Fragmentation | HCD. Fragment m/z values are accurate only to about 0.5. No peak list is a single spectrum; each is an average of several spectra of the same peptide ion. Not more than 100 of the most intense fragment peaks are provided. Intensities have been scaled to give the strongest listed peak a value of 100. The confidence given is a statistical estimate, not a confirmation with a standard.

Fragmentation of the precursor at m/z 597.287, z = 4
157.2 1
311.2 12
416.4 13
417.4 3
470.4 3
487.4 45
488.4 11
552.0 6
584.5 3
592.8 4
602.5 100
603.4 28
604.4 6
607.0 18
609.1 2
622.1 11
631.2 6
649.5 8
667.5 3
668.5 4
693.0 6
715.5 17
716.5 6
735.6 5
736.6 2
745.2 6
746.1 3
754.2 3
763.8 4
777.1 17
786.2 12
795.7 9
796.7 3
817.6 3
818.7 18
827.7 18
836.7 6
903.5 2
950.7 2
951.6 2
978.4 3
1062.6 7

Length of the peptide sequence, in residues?
Number of residues: 21.

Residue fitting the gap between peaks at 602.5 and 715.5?
A gap of 113.0 fits leucine or isoleucine (L/I), residue mass 113.1.

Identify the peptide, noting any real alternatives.
* YM[+15.9949]PNHAM[+15.9949]TPHISGTTIDAQLR - 0.98

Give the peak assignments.
y3: 416.4
y4: 487.4
y5: 602.5
y6: 715.5
b2: 311.2
b8: 978.4
b10++: 607.0
b13++: 735.6
b14++: 786.2
b15++: 836.7
b17++: 950.7
y1-H2O: 157.2
y5-H2O: 584.5
b14-H2O++: 777.1
b15-H2O++: 827.7
y3 iso1: 417.4
y4 iso1: 488.4
y5 iso1: 603.4
y6 iso1: 716.5